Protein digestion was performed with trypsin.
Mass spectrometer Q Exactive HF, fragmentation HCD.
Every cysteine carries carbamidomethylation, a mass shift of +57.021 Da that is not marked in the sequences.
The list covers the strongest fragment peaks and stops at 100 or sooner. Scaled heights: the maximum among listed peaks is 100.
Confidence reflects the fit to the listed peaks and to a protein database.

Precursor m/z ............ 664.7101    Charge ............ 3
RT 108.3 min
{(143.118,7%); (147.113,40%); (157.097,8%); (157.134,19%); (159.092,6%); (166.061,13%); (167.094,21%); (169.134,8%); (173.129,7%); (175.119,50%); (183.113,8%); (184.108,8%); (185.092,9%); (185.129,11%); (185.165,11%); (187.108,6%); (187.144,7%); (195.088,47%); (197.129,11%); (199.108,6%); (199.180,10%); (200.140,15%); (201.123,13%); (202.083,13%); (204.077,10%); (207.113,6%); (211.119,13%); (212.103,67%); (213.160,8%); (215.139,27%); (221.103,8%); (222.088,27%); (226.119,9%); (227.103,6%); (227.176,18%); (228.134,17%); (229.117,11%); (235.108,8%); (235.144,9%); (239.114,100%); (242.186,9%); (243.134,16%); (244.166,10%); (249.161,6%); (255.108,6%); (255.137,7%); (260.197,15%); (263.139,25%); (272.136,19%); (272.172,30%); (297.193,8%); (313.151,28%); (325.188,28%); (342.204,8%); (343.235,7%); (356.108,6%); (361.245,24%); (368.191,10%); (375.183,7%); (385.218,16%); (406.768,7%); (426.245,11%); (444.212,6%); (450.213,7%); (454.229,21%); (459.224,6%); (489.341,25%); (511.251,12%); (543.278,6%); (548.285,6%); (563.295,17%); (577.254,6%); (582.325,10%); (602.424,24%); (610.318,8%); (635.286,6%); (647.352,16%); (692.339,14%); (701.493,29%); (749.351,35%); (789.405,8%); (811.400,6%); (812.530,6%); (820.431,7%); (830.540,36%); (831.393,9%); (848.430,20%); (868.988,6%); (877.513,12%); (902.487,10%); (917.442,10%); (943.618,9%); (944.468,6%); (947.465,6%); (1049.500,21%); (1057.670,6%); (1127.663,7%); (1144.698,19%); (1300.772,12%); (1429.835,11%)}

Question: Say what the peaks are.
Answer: y1 +K = 147.113, y2 +L = 260.197, y3 +T = 361.245, y4 +K = 489.341, y5 +I = 602.424, y6 +V = 701.493, y7 +E = 830.540, y8 +L = 943.618, y9 +N = 1057.670, y10 +S = 1144.698, y12 +GV = 1300.772, y13 +E = 1429.835, y16++ +PNI = 877.513, b2 +TH = 239.114, b4 +PN = 450.213, b5 +I = 563.295, b6 +E = 692.339, b7 +G = 749.351, b7++ = 375.183, b8 +V = 848.430, b10 +SN = 1049.500, y2-H2O = 242.186, y3-H2O = 343.235, y7-H2O = 812.530, y7-H2O++ = 406.768, y10-NH3 = 1127.663, y16-NH3++ = 868.988, b2-H2O = 221.103, b8-NH3 = 831.393, b9-H2O = 917.442, b9-H2O++ = 459.224, a2 = 211.119, a8 = 820.431, int(PNI) = 325.188, int(LEV) = 342.204, int(SNLE) = 444.212, int(PNIE) = 454.229, int(PNIEG) = 511.251, int(PNIEGV) = 610.318

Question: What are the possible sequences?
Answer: THPNIEGVSNLEVIKTLK, near certain

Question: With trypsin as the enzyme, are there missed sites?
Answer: The count is 1, after K15.

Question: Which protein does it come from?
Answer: Plectin/eS10 N-terminal domain-containing protein (rps-10, O01869, Caenorhabditis elegans), residues 31 to 48.